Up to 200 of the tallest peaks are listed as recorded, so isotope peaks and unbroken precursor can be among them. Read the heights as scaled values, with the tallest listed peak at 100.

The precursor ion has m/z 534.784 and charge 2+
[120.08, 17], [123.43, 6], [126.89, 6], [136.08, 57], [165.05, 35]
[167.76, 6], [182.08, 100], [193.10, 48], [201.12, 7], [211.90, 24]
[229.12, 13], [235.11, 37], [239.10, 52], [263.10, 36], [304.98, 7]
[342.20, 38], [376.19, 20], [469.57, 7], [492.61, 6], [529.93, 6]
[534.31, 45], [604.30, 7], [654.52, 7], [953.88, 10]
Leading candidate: DFLIDLIGY (prob. 99%)
Modified residues: none
Chemical formula: C52H77N9O15
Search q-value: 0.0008
Protein match: 2-oxoglutarate dehydrogenase E1 component (odhA, P23129)
Residues: 452-460
Observed mass: 1067.553 Da
Cleavage: one end was not made by the enzyme
Order taken from the database: D1-F2, I4-D5
Fragment ions:
mz,ion
120.08,imm F
136.08,imm Y
182.08,y1
201.12,internal ID-CO
229.12,internal ID
235.11,a2
239.10,y2
263.10,b2
342.20,internal LID
376.19,b3
604.30,b5

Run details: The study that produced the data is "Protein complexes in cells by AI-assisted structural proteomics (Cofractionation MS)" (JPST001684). The sample material stems from Bacillus subtilis subsp. subtilis str. 168. The sample was digested using trypsin. Instrument: Q Exactive.